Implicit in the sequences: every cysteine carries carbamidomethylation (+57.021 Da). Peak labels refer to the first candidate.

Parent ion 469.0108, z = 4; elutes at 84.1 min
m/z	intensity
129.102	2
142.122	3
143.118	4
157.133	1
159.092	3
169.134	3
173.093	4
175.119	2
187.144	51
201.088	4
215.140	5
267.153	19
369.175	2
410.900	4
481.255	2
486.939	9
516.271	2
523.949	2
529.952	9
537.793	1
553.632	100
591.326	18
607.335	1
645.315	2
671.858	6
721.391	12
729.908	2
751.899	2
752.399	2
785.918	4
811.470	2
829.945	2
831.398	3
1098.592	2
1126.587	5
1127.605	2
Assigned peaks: 175.119 (y1 +R), 267.153 (y4^2 +MRA), 481.255 (y7^2 +LWE), 537.793 (y8^2 +L), 410.900 (y9^3 +R), 729.908 (y11^2 +VE), 486.939 (y11^3), 529.952 (y12^3 +E), 829.945 (y13^2 +A), 553.632 (y13^3), 591.326 (y14^3 +L), 215.140 (b2 +TL), 516.271 (y4-NH3), 645.315 (y5-NH3), 831.398 (y6-NH3), 607.335 (y9-NH3^2), 671.858 (y10-NH3^2), 721.391 (y11-NH3^2), 785.918 (y12-NH3^2), 187.144 (a2), 173.093 (internal AE-CO), 201.088 (internal AE), 159.092 (Imm-W)
Proposed peptide: TLAEVERLLWEMRAR (confidence 99%)
Mods: none | Error: +5.4 ppm | Stretches of unproven order: V5-E6, L9-E11, M12-A14

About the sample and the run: The sample analysed here came from Homo sapiens. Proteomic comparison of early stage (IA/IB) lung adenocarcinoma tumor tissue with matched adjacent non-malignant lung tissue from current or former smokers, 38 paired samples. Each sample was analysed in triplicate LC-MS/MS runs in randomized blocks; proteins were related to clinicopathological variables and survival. Sample details: material: lung tissue; clinical group: adjacent non-malignant lung tissue; method: nanoLC-MS/MS, Q Exactive Plus, data-dependent, label-free. Digestion enzyme: trypsin. Fragmentation by HCD.